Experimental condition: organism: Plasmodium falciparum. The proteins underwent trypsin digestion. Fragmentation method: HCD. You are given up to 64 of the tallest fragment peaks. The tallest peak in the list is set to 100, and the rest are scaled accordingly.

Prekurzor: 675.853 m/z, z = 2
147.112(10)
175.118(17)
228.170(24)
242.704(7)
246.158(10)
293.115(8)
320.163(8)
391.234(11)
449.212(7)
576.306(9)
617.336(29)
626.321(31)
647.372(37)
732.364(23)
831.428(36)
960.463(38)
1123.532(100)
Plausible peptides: {"VKYEVDQNSIR": 0.99}
Modifications: none; Chemical formula: C58H95N17O20; Calculated monoisotopic mass: 1349.6939 Da; Share of listed intensity explained: 76%; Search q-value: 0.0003; Residues the ladder does not order: Q7-I10
Annotation:
175.118,y1
228.170,b2
391.234,b3
617.336,y5
626.321,y10²⁺
732.364,y6
831.428,y7
960.463,y8
1123.532,y9